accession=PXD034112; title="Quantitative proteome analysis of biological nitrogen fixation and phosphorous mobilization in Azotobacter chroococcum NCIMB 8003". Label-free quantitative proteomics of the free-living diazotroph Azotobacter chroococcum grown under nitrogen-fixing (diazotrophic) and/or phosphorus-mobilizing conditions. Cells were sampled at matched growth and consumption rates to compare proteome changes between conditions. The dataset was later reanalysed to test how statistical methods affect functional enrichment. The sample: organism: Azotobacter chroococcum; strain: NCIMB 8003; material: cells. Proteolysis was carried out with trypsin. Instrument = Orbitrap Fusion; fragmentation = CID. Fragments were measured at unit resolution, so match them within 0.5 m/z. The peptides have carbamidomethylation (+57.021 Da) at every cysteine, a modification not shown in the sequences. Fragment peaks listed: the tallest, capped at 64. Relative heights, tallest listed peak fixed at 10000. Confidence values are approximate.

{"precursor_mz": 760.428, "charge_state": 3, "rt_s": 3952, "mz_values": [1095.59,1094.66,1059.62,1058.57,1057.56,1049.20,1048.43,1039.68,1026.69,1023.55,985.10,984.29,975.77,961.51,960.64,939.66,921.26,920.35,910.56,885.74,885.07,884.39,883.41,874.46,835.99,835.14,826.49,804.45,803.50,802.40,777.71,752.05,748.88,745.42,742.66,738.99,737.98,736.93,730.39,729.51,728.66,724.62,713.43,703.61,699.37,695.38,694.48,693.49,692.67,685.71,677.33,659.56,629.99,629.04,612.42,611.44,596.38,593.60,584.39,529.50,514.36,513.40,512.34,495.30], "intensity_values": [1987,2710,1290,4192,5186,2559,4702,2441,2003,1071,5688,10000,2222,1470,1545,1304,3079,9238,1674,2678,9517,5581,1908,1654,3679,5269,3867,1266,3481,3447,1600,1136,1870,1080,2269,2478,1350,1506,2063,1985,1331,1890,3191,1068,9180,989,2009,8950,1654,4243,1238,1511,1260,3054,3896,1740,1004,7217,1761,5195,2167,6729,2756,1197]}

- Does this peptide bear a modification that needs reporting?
  None to report.

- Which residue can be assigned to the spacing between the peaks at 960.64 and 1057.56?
  The residue matching the gap of 96.92 is proline (P), residue mass 97.05.

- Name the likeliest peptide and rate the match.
  ALQQAVDALLAKPDADTLQAAR, very high, 99%

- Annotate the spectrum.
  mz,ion
495.30,b5-NH3 or y14+++
512.34,b5
529.50,y10++
593.60,y11++
611.44,b6
629.04,y12++
659.56,y6
685.71,y13++
699.37,y20+++
777.71,y15++
835.14,y16++
884.39,y17++
910.56,b9
920.35,y18++
960.64,y9
984.29,y19++
1023.55,b10
1048.43,y20++
1057.56,y10
1058.57,y10 13C
1094.66,b11
1095.59,b11 13C

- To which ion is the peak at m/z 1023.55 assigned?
  The peak at m/z 1023.55 belongs to b10, i.e. the first 10 residues (ALQQAVDALL), charge 1+.

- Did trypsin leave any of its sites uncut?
  None present.